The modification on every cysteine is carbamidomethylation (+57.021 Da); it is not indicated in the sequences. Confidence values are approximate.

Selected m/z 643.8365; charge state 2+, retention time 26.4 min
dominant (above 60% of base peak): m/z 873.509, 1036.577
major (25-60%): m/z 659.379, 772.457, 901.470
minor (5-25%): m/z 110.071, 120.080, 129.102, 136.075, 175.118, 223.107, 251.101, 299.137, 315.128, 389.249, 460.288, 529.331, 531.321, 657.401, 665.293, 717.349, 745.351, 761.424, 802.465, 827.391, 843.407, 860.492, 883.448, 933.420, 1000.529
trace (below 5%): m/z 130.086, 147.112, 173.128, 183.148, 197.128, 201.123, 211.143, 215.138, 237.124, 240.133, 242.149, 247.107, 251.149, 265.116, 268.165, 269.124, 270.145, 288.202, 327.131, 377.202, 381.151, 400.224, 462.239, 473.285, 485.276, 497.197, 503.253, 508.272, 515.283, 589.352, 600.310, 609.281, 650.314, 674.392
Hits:
#1 SYYTLQAATLR (very strong, 99%)
Formula: C58H91N15O18
Matched intensity: 61%
Residues whose order the peaks leave open: S1-Y2
Fragment ions: 136.075 Y immonium, 175.118 y1, 197.128 int. TL-H2O, 215.138 int. TL, 223.107 a2, 237.124 int. YT-CO, 242.149 int. LQ, 247.107 int. YT-H2O, 251.101 b2, 265.116 int. YT, 288.202 y2, 299.137 int. YY-CO, 327.131 int. YY, 389.249 y3, 460.288 y4, 497.197 b4-H2O, 531.321 y5, 659.379 y6, 772.457 y7, 827.391 b7, 873.509 y8, 1036.577 y9

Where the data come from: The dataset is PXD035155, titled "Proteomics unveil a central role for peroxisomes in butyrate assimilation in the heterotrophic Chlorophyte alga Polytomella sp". In terms of species, the sample is from Polytomella sp. SAG 198.80. Conditions of this sample: strain: SAG 198.80; material: cells; medium: HAP medium with acetate (1 gC/L); time: exponential growth phase. Digestion protease: trypsin. MS instrument: Q Exactive HF.